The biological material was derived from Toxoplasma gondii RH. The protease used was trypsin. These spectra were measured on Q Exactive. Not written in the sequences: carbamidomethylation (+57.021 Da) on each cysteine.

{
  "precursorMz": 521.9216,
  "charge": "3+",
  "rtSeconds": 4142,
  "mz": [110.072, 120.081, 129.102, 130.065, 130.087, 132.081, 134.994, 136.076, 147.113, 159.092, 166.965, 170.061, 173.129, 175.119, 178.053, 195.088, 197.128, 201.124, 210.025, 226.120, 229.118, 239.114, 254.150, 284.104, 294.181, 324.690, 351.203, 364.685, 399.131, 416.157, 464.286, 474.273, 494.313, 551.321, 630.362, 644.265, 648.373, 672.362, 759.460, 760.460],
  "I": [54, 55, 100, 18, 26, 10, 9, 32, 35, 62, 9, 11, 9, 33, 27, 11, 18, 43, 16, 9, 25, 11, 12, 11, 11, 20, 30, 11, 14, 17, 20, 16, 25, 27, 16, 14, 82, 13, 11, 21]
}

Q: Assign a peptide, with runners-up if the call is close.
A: VEWNDASNPSLGFK (confident, 99%)

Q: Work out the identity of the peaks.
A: Imm-F at 120.081, y1-H2O at 129.102, y1-NH3 at 130.087, y1 at 147.113, Imm-W at 159.092, a2 at 201.124, b2 at 229.118, y2 at 294.181, y6(2+) at 324.690, y3 at 351.203, int. WND at 416.157, y4 at 464.286, y5 at 551.321, y6-H2O at 630.362, b5 at 644.265, y6 at 648.373

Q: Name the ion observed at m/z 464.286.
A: m/z 464.286 is labelled y4, which refers to the last 4 residues (LGFK), charge 1+.

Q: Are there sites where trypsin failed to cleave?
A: No missed cleavages.